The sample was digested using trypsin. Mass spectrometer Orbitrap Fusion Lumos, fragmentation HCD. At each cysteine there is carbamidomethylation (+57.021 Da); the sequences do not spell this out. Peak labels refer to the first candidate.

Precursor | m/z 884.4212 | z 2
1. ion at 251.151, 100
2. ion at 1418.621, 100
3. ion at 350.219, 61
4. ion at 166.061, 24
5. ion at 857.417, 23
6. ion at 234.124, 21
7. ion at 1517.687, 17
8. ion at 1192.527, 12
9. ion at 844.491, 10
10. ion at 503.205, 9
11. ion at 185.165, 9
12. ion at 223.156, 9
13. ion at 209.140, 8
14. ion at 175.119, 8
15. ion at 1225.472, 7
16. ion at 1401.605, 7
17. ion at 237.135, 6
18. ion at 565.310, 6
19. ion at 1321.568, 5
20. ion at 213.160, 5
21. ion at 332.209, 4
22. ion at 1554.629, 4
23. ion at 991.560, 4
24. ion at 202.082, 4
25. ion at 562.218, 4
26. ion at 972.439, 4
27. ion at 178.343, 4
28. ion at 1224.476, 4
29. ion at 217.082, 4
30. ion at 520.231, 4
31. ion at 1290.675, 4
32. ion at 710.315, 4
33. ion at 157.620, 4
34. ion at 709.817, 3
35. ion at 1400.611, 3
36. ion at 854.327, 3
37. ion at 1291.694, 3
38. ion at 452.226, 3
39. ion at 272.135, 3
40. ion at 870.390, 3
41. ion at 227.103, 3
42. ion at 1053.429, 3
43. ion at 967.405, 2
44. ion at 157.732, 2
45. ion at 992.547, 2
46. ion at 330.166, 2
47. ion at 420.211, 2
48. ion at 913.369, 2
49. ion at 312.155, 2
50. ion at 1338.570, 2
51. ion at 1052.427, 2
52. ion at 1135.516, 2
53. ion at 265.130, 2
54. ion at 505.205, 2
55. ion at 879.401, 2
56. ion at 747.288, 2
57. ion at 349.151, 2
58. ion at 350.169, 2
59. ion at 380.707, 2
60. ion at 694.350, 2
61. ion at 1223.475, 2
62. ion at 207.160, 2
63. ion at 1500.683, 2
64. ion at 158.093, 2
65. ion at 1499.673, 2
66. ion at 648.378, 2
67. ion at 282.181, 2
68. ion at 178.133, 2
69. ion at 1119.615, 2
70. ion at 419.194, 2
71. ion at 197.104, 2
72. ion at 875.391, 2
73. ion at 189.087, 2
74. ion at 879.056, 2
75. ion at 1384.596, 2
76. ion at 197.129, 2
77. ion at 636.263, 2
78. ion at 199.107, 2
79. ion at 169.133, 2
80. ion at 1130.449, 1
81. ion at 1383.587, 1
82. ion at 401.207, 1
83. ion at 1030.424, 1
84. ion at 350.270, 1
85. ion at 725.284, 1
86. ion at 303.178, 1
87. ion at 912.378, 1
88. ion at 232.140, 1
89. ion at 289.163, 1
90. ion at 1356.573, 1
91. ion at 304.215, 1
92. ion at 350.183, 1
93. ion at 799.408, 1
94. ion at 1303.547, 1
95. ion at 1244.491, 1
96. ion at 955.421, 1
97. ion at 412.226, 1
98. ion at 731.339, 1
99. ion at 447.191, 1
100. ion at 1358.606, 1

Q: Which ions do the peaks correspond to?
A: y1-NH3 at 158.093 | int VP-CO at 169.133 | y1 at 175.119 | int VP at 197.129 | int PE-CO at 199.107 | int HV-CO at 209.140 | a2 at 223.156 | int PE at 227.103 | int HV at 237.135 | b2 at 251.151 | y2-NH3 at 272.135 | y2 at 289.163 | b3-H2O at 332.209 | b3 at 350.219 | int PEGY at 447.191 | y3 at 452.226 | int PEGYD at 562.218 | y4 at 565.310 | y5 at 694.350 | y11++ at 709.817 | y11++ isotope at 710.315 | b12-H2O++ at 731.339 | y6 at 857.417 | y7-NH3 at 955.421 | y7 at 972.439 | y8 at 1135.516 | y9 at 1192.527 | y10-H2O at 1303.547 | y10 at 1321.568 | y11-H2O at 1400.611 | y11-NH3 at 1401.605 | y11 at 1418.621 | y12-H2O at 1499.673 | y12-H2O isotope at 1500.683 | y12 at 1517.687

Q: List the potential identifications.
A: IHVPEGYDYELYNR
Est. probability: 99%

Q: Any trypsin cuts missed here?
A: None present.